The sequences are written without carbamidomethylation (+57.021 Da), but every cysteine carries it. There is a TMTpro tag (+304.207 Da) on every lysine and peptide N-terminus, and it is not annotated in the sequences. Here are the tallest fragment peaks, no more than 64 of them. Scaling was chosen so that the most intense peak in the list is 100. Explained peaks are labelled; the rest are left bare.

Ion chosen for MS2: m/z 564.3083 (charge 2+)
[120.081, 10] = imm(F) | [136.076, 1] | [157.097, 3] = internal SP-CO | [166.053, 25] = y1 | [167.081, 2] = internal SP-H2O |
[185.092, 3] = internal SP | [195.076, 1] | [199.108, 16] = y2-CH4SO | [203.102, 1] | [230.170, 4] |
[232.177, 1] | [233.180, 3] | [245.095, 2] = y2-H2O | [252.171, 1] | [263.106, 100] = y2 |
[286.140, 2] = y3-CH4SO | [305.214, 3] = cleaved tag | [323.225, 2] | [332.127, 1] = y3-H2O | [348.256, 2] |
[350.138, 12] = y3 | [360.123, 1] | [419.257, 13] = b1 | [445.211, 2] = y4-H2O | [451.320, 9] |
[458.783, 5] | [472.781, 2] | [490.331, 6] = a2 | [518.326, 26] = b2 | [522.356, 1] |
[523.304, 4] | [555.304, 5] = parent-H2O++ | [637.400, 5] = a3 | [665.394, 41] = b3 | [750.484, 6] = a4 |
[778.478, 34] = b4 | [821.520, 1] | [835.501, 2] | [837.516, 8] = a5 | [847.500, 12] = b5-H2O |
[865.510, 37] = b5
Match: NVFLSPM(+15.99)
Assignment confidence: 99%
Alternatives: n/a
Mods: oxidation on M7
Chemical formula: C45[13C]7H83N9[15N]2O14S
Monoisotopic mass: 1126.6017 Da
Mass error: +0.3 ppm
Order not fixed by the main ion series: none

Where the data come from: Sample source (organism): Mus musculus. Experimental condition: extract: streptavidin-enriched biotinylated proteins; fraction: fraction 9. The proteins had been digested by trypsin. The technique used to fragment the peptides was HCD.